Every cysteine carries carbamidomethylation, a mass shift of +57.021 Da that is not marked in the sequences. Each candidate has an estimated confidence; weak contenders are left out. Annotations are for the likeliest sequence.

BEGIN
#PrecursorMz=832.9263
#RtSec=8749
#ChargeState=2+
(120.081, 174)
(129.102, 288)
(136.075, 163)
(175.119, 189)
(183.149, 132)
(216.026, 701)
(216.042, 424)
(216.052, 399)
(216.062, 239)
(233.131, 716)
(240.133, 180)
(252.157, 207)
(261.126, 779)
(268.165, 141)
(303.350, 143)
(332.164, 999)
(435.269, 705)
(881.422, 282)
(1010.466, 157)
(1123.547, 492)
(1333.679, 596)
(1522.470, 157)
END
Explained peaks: y7 = 881.422; y8 = 1010.466; y9 = 1123.547; y11 = 1333.679; b2 = 261.126; b3 = 332.164; y1-18 = 129.102; b3-64 = 268.165; a2 = 233.131; imm(Y) = 136.075
Matches:
1) M(+15.99)IAPIIEELAEEYK - probable, 90%
PTMs: oxidation on M1
Elemental formula: C75H121N15O25S
Monoisotopic mass: 1663.8379 Da
Precursor mass error: +0.1 ppm
Matched intensity: 56%
Backbone bonds with an ion: 5 of 13
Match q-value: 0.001

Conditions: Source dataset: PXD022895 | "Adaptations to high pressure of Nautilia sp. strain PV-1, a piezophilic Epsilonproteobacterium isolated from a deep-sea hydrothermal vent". Taxonomy: Nautilia sp. PV-1. The peptides result from digestion with trypsin. Acquisition instrument: Q Exactive HF.